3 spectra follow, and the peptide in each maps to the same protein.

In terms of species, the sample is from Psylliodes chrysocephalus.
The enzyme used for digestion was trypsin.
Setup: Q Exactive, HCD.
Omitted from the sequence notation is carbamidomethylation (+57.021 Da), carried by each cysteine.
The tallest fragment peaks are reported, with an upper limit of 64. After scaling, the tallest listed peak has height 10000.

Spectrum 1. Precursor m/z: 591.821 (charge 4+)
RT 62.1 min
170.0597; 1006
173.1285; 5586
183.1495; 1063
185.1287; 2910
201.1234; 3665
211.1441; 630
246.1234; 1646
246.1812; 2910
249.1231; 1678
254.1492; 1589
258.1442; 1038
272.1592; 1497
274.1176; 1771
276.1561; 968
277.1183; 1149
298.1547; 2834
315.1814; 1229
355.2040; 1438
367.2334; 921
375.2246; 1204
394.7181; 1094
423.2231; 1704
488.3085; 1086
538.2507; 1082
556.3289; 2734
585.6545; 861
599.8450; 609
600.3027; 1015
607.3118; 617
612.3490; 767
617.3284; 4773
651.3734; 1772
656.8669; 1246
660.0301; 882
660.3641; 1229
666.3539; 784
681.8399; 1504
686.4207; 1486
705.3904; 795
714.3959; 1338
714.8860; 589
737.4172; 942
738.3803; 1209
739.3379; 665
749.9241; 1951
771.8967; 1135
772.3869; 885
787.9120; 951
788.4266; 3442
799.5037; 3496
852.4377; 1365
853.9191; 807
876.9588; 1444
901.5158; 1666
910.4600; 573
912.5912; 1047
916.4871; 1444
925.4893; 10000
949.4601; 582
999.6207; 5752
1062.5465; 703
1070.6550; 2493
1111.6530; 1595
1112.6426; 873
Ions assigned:
a2 173.13
int PL-CO 183.15
b2 201.12
int PL 211.14
int SW-CO 246.12
y2-H2O 258.14
int SW 274.12
y2 276.16
int WK 315.18
b6^2 355.20
y3 375.22
y6^2 394.72
int PPLD 423.22
y4 488.31
int PPLDD 538.25
y9^2 556.33
y10^2 599.85
b5 612.35
y17^3 617.33
y5 651.37
y12^2 656.87
y18^3 660.03
y18^3+i 660.36
y14^2 771.90
y6 788.43
y16^2 876.96
y7 901.52
y17-H2O^2 916.49
y17^2 925.49
y9 1111.65
Best hit: LSWKPPLDDGGSPILHYIVEK
Probability correct: 99%

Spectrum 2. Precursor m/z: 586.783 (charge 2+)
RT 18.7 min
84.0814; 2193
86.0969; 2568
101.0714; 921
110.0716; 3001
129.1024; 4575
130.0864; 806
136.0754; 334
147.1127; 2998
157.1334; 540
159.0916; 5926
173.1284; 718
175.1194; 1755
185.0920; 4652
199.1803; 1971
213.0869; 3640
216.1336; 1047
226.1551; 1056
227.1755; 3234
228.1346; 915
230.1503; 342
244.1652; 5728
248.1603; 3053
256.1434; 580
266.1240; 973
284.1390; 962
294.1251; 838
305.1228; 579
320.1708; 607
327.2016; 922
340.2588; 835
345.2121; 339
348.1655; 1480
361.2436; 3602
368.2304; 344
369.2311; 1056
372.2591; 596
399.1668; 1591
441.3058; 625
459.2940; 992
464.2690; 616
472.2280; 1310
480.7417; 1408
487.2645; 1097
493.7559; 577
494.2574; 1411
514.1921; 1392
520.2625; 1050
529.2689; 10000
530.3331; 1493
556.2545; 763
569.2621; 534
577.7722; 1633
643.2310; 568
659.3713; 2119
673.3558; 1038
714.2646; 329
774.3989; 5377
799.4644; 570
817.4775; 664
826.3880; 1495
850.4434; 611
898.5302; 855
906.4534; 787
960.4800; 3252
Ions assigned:
imm(K-NH3) 84.08
y1-H2O 129.10
y1-NH3 130.09
y1 147.11
imm(W) 159.09
a2 185.09
b2 213.09
int SK 216.13
y2-H2O 226.16
y2 244.17
int PW-CO 256.14
int PW 284.14
y3 372.26
b3 399.17
y4 459.29
y8-NH3^2 472.23
y8^2 480.74
b4 514.19
y9-H2O^2 520.26
y9^2 529.27
y5 530.33
precursor-H2O^2 577.77
b5 643.23
y6 659.37
b6 714.26
y7 774.40
y8 960.48
Best hit: DPWDEASKPK
Probability correct: 99%

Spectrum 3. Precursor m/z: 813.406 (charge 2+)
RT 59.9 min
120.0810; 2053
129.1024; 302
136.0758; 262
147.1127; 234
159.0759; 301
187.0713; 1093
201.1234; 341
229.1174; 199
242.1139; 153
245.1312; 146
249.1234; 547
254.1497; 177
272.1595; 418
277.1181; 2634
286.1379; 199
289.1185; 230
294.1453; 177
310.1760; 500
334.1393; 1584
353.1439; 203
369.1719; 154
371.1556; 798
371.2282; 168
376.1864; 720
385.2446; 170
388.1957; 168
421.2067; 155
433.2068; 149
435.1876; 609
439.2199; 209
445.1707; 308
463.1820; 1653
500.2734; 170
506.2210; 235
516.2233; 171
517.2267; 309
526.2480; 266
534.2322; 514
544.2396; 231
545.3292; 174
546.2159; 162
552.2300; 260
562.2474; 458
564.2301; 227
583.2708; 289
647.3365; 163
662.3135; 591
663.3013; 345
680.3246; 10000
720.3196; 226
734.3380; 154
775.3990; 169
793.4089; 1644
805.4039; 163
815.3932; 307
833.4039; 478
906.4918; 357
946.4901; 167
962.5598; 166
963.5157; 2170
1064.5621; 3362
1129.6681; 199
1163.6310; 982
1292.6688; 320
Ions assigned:
imm(F) 120.08
y1-H2O 129.10
imm(Y) 136.08
y1 147.11
a2 159.08
b2 187.07
int VT 201.12
int EV 229.12
int PGS 242.11
int EF-CO 249.12
int TGL-H2O 254.15
int TGL 272.16
int EF 277.12
y2 310.18
b3 334.14
int PGSE 371.16
int VTGL 371.23
int FEV 376.19
int TGLI 385.24
y3-H2O 421.21
a4 435.19
y3 439.22
b4-H2O 445.17
b4 463.18
y4 526.25
b5-H2O 544.24
b5 562.25
y5 583.27
y6-H2O 662.31
b6 663.30
y6 680.32
b7 720.32
y7-H2O 775.40
y7 793.41
a8 805.40
b8-H2O 815.39
b8 833.40
y8 906.49
b9 946.49
y9 963.52
y10 1064.56
y11 1163.63
y12 1292.67
Best hit: GEFEVTGLIPGSEYK
Probability correct: 99%

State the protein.
non-specific serine/threonine protein kinase (PSYICH_LOCUS4557, A0A9P0CR31).